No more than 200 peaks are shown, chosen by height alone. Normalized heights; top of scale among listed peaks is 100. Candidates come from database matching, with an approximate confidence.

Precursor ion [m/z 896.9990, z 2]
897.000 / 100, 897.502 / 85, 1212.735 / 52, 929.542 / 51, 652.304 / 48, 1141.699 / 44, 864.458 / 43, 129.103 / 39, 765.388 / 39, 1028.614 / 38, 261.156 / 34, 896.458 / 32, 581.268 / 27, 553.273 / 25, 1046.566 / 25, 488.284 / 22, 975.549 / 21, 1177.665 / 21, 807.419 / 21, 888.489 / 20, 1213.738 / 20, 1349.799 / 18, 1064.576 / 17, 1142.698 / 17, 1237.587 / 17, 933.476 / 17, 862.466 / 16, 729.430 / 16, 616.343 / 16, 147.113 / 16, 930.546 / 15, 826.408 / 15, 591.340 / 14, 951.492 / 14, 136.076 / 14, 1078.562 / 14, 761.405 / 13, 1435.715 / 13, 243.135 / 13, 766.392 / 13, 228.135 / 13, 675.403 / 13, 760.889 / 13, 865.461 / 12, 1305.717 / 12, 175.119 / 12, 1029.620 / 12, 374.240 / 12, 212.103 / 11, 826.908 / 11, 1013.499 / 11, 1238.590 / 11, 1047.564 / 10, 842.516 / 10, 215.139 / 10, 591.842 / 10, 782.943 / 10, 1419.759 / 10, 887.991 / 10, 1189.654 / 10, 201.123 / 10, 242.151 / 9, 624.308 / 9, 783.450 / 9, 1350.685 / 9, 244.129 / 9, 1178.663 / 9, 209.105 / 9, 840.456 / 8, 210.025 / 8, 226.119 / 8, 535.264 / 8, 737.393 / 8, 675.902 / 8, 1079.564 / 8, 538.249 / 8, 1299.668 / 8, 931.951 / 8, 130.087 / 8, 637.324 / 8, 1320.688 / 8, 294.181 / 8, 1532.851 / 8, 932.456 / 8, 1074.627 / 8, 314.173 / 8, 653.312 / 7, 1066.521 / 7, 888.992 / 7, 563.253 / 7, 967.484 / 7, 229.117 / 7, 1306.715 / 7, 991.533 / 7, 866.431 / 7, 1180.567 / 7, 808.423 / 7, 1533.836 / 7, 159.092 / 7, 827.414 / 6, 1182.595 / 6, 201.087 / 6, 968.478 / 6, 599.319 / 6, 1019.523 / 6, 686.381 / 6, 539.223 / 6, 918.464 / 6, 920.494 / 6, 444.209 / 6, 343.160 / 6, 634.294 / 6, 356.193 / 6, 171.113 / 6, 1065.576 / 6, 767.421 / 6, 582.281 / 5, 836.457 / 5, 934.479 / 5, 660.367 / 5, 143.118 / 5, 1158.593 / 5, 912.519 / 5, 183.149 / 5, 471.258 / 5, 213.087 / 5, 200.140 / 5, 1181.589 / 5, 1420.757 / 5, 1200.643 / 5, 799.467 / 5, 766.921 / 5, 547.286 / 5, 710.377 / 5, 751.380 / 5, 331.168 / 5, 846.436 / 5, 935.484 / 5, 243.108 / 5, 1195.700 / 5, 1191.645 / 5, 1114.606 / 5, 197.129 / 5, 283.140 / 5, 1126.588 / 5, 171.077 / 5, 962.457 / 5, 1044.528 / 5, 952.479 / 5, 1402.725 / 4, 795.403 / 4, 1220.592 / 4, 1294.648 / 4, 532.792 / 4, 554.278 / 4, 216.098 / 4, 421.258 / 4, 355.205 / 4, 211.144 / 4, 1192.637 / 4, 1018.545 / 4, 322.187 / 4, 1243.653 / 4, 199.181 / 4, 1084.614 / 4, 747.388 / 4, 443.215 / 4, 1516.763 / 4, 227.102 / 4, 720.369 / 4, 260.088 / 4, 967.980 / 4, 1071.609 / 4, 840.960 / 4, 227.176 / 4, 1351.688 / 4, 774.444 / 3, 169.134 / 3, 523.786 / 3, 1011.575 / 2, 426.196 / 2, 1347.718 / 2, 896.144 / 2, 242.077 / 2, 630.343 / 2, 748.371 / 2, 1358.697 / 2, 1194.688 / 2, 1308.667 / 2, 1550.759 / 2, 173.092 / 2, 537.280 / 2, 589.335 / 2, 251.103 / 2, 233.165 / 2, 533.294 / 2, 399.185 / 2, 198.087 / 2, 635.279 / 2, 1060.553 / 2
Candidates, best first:
#1 IN(+0.98)NTHALVSLLQNLNK | 0.90
#2 INN(+0.98)THALVSLLQNLNK | 0.05
Localization is not certain.
Mass error: -0.5 ppm | Backbone bonds with an ion: 15 of 15 | From protein: Cadherin-13 (CDH13, P55290) | Position in protein: 637-652 | Protein's organism: Homo sapiens | Order taken from the database: none
Matched peaks (top candidate):
129.10,y1-H2O
130.09,y1-NH3
147.11,y1
198.09,int NT-H2O
199.18,int LL-CO
200.14,int NL-CO
201.12,a2
209.11,int HA
216.10,int NT
227.18,int LL
228.14,int NL
229.12,b2
242.15,int LQ
243.11,int QN
244.13,y2-NH3
261.16,y2
322.19,int HAL
343.16,b3
356.19,int LQN
374.24,y3
421.26,int HALV
426.20,b4-H2O
444.21,b4
471.26,y4-NH3
488.28,y4
523.79,b10-H2O^2+
532.79,b10^2+
533.29,b10^2+ isotope
553.27,a5
554.28,a5 isotope
563.25,b5-H2O
581.27,b5
589.34,b11^2+
599.32,y5-NH3
616.34,y5
624.31,a6
634.29,b6-H2O
635.28,b6-NH3
652.30,b6
653.31,b6 isotope
675.40,y12^2+
675.90,y12^2+ isotope
710.38,b13^2+
729.43,y6
737.39,a7
747.39,b7-H2O
748.37,b7-NH3
765.39,b7
766.39,b7 isotope
766.92,b14^2+
767.42,b14^2+ isotope
774.44,y14-NH3^2+
782.94,y14^2+
783.45,y14^2+ isotope
840.46,y15^2+
840.96,y15^2+ isotope
842.52,y7
846.44,b8-H2O
864.46,b8
865.46,b8 isotope
887.99,prec-H2O^2+
888.49,prec-NH3^2+
888.99,prec-NH3^2+ isotope
897.00,prec^2+
897.50,prec^2+ isotope
912.52,y8-NH3
929.54,y8
930.55,y8 isotope
933.48,b9-H2O
934.48,b9-H2O isotope
935.48,b9-H2O 2nd isotope
951.49,b9
1011.58,y9-NH3
1028.61,y9
1029.62,y9 isotope
1046.57,b10-H2O
1047.56,b10-H2O isotope
1064.58,b10
1065.58,b10 isotope
1141.70,y10
1142.70,y10 isotope
1177.67,b11
1178.66,b11 isotope
1195.70,y11-NH3
1212.74,y11
1213.74,y11 isotope
1305.72,b12
1306.72,b12 isotope
1349.80,y12
1402.73,b13-NH3
1419.76,b13
1420.76,b13 isotope
1532.85,b14

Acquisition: organism=Homo sapiens. Conditions of this sample: material: lung tissue; clinical group: adjacent non-malignant lung tissue; method: nanoLC-MS/MS, Q Exactive Plus, data-dependent, label-free. The digestion used trypsin. Fragmentation mode: HCD.